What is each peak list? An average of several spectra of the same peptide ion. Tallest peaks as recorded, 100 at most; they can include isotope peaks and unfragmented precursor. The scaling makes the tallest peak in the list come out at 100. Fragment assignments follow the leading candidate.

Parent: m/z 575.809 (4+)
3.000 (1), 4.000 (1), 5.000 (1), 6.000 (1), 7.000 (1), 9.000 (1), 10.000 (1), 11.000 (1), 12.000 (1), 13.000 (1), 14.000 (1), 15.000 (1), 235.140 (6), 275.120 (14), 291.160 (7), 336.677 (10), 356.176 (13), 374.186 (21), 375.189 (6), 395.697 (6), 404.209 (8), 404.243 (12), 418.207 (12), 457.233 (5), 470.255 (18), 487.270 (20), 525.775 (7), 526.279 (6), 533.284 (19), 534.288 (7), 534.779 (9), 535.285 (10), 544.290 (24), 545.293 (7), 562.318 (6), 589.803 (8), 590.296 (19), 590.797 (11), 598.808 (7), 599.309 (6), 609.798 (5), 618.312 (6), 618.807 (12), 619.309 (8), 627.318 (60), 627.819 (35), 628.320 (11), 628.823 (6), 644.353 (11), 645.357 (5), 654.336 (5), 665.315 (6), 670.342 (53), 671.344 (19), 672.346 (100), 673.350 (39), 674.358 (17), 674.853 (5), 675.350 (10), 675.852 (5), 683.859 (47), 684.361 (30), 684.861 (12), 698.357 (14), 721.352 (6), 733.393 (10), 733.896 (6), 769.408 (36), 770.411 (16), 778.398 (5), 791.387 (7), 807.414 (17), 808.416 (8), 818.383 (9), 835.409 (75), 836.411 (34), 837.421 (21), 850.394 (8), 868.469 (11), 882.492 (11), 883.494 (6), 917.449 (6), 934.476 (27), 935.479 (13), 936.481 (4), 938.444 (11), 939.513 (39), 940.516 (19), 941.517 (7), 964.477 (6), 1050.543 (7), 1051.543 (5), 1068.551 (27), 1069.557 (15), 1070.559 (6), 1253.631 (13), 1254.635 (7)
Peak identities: 291.160 y3, 404.243 y4, 533.284 y5, 670.342 y6, 769.408 y7, 882.492 y8, 939.513 y9, 470.255 y9^2, 1068.551 y10, 534.779 y10^2, 598.808 y11^2, 1253.631 y12, 627.318 y12^2, 683.859 y13^2, 733.393 y14^2, 275.120 b2, 374.186 b3, 487.270 b4, 544.290 b5, 672.346 b6, 336.677 b6^2, 835.409 b7, 418.207 b7^2, 934.476 b8, 1050.543 y10-18, 525.775 y10-18^2, 589.803 y11-18^2, 590.296 y11-17^2, 618.312 y12-18^2, 618.807 y12-17^2, 675.350 y13-17^2, 356.176 b3-18, 654.336 b6-18, 818.383 b7-17, 917.449 b8-17, 807.414 b15-17^2, 644.353 a6, 375.189 b3 M+1, 526.279 y10-18^2 M+1, 534.288 y5 M+1, 535.285 y10^2 M+1, 545.293 b5 M+1, 590.797 y11-17^2 M+1, 599.309 y11^2 M+1, 619.309 y12-17^2 M+1, 627.819 y12^2 M+1, 628.320 y12^2 M+2, 628.823 y12^2 M+3, 645.357 a6 M+1, 671.344 y6 M+1, 673.350 b6 M+1, 674.358 b6 M+2, 675.852 y13-17^2 M+1, 684.361 y13^2 M+1, 684.861 y13^2 M+2, 733.896 y14^2 M+1, 770.411 y7 M+1, 836.411 b7 M+1, 837.421 b7 M+2, 883.494 y8 M+1, 935.479 b8 M+1, 936.481 b8 M+2, 940.516 y9 M+1, 941.517 y9 M+2, 1051.543 y10-18 M+1, 1069.557 y10 M+1, 1070.559 y10 M+2, 1254.635 y12 M+1
Plausible peptides: {"HHVIGQYVIGQEGLVHELGSK": "almost certain"}
Elemental formula: C103H162N30O30 | Cleavages seen: 17 of 20 | Residues whose order the peaks leave open: G19-K21

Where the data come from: Sample origin: Zea mays. Which fragmentation method? CID.